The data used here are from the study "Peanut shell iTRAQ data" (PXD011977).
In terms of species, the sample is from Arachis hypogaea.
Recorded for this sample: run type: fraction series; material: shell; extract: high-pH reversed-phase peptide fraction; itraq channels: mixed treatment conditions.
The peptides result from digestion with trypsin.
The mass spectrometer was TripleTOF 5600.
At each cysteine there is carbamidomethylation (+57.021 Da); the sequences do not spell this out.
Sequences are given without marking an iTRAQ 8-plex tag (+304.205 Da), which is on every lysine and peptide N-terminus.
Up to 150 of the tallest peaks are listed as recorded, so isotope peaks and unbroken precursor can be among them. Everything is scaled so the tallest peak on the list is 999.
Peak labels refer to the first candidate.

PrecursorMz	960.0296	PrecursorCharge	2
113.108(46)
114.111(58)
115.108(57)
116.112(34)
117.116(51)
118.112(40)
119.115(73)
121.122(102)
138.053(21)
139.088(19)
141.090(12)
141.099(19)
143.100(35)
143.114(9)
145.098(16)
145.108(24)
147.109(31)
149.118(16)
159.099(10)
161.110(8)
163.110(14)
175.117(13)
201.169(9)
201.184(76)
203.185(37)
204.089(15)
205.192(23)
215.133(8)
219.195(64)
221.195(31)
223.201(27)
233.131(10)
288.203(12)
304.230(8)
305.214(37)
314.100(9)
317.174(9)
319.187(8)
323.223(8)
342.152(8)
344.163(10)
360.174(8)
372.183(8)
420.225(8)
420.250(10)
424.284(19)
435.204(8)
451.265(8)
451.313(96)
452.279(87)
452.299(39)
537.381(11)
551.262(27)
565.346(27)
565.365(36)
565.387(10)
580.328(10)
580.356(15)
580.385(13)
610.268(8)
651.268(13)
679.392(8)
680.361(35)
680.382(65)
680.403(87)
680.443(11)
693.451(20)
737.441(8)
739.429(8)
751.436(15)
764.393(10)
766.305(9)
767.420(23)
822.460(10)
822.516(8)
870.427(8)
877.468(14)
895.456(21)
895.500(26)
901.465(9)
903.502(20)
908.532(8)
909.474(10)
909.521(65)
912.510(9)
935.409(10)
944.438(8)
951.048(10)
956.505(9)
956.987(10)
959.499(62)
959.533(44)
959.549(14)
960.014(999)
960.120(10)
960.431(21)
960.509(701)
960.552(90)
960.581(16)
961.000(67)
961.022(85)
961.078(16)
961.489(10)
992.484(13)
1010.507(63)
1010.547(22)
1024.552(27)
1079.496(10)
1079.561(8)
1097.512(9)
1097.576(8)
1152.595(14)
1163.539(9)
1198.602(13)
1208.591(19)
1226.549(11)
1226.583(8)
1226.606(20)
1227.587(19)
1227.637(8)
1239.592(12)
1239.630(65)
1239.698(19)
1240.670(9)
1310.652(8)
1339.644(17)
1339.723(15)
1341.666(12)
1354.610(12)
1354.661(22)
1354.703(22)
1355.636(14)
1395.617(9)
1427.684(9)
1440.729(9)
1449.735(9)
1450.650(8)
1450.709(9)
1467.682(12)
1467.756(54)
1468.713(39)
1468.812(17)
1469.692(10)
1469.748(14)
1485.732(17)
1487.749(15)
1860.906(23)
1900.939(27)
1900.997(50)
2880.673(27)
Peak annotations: {"113.108": "reporter", "114.111": "reporter", "115.108": "reporter", "116.112": "reporter", "117.116": "reporter", "118.112": "reporter", "119.115": "reporter", "121.122": "reporter", "305.214": "whole tag", "424.284": "a1", "451.313": "y1", "452.279": "b1", "565.365": "b2", "580.356": "y2", "680.382": "b3", "693.451": "y3", "739.429": "a4", "767.420": "b4", "877.468": "b5-H2O", "895.500": "b5", "909.521": "y5", "960.014": "p++", "960.509": "p++ 13C", "992.484": "b6-H2O", "1010.507": "b6", "1024.552": "y6", "1152.595": "y7", "1208.591": "b8-H2O", "1226.606": "b8", "1239.630": "y8", "1339.644": "b9", "1354.661": "y9", "1449.735": "y10-H2O", "1450.709": "b10-H2O", "1467.756": "y10", "1468.713": "b10"}
Proposed peptide: FLDSQDSELEK
Probability: 99%
Other possibilities: none
Calculated mass: 1918.0145 Da; Precursor error: +15.7 ppm; Cleavages seen: 9 of 10; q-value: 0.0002; Precursor neutral mass: 1918.045 Da